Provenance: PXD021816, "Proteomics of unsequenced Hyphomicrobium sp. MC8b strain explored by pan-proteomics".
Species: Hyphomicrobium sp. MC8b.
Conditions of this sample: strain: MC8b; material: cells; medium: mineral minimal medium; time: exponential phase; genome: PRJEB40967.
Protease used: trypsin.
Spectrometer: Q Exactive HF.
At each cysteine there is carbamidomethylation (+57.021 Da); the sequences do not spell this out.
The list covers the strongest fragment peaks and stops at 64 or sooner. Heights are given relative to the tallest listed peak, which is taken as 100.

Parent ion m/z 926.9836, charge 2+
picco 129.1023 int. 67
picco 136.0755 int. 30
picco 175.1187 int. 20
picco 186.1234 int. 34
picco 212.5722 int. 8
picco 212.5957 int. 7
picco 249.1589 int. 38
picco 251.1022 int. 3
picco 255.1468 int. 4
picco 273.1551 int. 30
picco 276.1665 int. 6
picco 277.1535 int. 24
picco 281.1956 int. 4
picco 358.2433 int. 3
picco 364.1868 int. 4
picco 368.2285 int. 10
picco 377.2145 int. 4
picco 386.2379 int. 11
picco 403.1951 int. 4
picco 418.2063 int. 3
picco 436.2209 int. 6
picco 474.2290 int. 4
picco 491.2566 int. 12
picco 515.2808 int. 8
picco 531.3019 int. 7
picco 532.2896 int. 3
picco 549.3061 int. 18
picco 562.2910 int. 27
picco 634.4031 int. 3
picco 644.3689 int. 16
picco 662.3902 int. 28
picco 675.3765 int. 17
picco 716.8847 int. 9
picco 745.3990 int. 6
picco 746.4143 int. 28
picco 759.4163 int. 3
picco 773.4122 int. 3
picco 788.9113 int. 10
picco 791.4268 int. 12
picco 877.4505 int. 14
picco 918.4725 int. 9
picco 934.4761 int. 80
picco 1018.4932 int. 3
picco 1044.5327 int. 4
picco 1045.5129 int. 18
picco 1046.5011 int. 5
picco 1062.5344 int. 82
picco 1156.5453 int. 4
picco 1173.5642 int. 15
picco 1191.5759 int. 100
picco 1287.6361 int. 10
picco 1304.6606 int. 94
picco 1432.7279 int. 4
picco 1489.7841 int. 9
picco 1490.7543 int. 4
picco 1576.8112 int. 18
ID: IYSGKLEQGMALANTTR (99%)
Mass error: +0.7 ppm | Bonds covered: 15 of 16 | Precursor neutral mass: 1851.953 Da | Residues the ladder does not order: I1-Y2
Peak annotations:
immonium Y 136.0755
y1 175.1187
internal GK 186.1234
a2 249.1589
internal YS 251.1022
internal SGK-H2O 255.1468
internal SGK 273.1551
y2 276.1665
b2 277.1535
b3 364.1868
y3 377.2145
internal SGKL 386.2379
b4-H2O 403.1951
internal YSGK 436.2209
y4-NH3 474.2290
y4 491.2566
b5 549.3061
y5 562.2910
b6-H2O 644.3689
b6 662.3902
y6 675.3765
y13^2 716.8847
y14^2 745.3990
y7 746.4143
b7-H2O 773.4122
y15^2 788.9113
b7 791.4268
y8 877.4505
p-NH3^2 918.4725
y9 934.4761
y10-H2O 1044.5327
y10-NH3 1045.5129
y10 1062.5344
y11-H2O 1173.5642
y11 1191.5759
y12-NH3 1287.6361
y12 1304.6606
y14 1489.7841
y15 1576.8112